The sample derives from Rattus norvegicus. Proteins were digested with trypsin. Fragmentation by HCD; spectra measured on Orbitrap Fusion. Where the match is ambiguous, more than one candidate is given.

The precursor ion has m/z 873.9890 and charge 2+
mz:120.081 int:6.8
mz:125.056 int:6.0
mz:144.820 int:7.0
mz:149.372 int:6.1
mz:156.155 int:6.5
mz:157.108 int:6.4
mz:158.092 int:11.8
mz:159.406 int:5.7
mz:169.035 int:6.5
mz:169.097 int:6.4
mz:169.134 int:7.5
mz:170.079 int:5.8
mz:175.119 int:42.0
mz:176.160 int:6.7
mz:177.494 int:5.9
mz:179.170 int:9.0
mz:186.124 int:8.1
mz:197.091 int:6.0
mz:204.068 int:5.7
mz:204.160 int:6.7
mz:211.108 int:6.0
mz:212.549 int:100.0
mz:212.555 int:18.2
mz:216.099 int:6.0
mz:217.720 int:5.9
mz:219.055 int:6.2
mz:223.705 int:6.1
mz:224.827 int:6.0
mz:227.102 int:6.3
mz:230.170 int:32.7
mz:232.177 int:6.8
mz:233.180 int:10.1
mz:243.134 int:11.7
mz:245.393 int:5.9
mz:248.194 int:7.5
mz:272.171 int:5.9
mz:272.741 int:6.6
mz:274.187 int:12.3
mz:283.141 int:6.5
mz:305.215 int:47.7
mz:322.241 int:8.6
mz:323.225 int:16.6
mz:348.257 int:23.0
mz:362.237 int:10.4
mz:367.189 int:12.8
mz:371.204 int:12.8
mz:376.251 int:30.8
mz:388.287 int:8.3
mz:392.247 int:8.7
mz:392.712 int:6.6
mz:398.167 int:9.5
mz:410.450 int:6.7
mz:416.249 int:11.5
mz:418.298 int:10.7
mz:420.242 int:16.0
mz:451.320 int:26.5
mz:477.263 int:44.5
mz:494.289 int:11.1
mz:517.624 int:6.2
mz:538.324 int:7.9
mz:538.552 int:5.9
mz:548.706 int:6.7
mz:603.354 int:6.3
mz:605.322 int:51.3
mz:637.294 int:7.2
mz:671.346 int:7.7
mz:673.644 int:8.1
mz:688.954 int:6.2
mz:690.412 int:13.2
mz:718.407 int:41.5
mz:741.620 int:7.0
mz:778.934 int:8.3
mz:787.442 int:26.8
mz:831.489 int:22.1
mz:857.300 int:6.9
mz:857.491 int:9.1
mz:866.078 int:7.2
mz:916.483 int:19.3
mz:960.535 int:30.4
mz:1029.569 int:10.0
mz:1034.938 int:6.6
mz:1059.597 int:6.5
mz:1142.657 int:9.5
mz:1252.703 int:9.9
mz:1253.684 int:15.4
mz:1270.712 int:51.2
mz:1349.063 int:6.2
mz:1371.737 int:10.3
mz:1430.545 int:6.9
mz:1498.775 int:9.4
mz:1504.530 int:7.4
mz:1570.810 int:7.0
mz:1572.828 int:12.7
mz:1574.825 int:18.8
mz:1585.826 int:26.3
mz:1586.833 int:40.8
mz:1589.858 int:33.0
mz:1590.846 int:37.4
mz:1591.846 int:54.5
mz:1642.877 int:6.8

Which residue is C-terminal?
R = arginine.

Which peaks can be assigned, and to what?
175.119 y1; 274.187 y2; 787.442 y7; 916.483 y8; 1029.569 y9; 1142.657 y10; 1270.712 y11; 362.237 b1; 477.263 b2; 605.322 b3; 718.407 b4; 831.489 b5; 960.535 b6; 1059.597 b7; 157.108 y1-H2O; 158.092 y1-NH3; 371.204 y3-NH3; 671.346 y6-NH3; 1252.703 y11-H2O; 1253.684 y11-NH3; 690.412 a4; 305.215 intact tag

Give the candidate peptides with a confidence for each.
[TMTpro]-GDQILEVNSVNVR [99%]

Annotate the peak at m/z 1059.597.
The m/z 1059.597 peak is b7, meaning the first 7 residues (GDQILEV), charge 1+.

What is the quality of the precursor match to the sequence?
The m/z should be 873.9871 in theory, so the error is +2.2 ppm.

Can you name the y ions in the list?
y1, y2, y7, y8, y9, y10 and y11.